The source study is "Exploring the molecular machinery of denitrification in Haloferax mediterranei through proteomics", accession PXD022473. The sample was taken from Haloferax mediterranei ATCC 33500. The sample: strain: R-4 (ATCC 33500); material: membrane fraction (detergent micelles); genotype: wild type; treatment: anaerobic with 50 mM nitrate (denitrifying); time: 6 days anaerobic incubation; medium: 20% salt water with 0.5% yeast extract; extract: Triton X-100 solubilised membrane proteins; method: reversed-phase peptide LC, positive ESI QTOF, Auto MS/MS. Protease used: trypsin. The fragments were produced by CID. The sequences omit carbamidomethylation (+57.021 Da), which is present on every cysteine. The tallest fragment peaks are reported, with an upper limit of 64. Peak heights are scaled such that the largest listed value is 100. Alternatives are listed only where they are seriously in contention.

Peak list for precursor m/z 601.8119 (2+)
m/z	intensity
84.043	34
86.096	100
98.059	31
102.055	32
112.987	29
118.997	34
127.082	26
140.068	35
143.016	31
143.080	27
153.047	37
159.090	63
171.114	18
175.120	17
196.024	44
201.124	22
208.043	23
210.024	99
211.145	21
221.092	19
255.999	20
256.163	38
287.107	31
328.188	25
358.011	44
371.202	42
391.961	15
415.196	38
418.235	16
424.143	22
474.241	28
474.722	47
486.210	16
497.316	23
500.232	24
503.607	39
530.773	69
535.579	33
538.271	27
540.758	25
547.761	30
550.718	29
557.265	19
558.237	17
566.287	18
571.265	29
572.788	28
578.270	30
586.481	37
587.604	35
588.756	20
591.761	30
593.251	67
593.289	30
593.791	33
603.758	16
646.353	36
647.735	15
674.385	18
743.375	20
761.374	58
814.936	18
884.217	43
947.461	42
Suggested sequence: AALWDEVKDR, 99%
Elemental formula: C53H83N15O17
Precursor mass error: +0.1 ppm
Bond coverage: 7 of 9
Order not fixed by the main ion series: E6-V7, K8-D9
Peaks accounted for: 86.096 is Imm-L/I, 530.773 is y8++, 159.090 is Imm-W, 761.374 is y6+, 947.461 is y7+, 256.163 is b3+, 415.196 is int(LWD), 646.353 is y5+, 84.043 is Imm-E-H2O, 593.791 is p-NH3++ M+1, 102.055 is Imm-E, 593.289 is p-NH3++, 474.241 is y7++, 143.080 is b2+, 743.375 is y6-H2O+, 557.265 is b5+, 566.287 is y9++, 175.120 is y1+, 418.235 is y3+